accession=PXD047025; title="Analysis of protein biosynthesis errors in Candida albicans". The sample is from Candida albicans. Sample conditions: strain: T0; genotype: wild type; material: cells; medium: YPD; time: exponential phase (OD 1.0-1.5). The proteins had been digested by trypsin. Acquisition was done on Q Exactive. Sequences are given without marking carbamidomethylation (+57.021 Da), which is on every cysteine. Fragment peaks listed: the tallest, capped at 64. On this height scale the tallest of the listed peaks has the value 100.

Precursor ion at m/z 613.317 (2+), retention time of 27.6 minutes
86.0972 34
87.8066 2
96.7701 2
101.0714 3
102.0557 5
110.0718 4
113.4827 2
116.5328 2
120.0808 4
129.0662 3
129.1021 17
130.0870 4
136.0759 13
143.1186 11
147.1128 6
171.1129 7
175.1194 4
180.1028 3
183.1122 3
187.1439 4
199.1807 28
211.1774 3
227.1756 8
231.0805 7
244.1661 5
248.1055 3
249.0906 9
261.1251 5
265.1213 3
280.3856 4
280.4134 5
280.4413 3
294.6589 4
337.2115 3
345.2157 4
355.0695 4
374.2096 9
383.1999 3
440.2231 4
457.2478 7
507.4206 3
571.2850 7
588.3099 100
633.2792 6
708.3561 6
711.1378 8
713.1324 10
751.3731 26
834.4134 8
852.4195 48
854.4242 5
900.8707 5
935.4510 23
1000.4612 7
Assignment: LIM(ox)TYPASTGR
Estimated probability: 99%
Mods: oxidation on M3
Elemental formula: C53H88N14O17S
Theoretical neutral mass: 1224.6173 Da
Bond coverage: 5 of 10
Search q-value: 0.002
Order not fixed by the main ion series: P6-G10
Annotated peaks:
m/z 588.3099: y6+
m/z 852.4195: y8+
m/z 86.0972: L/I immonium
m/z 199.1807: a2+
m/z 751.3731: y7+
m/z 136.0759: Y immonium
m/z 374.2096: b3+
m/z 249.0906: internal M(ox)T
m/z 227.1756: b2+
m/z 834.4134: y8-H2O+
m/z 571.2850: y6-NH3+
m/z 231.0805: internal M(ox)T-H2O
m/z 457.2478: b4-H2O+
m/z 261.1251: internal IM(ox)
m/z 294.6589: y6++
m/z 175.1194: y1+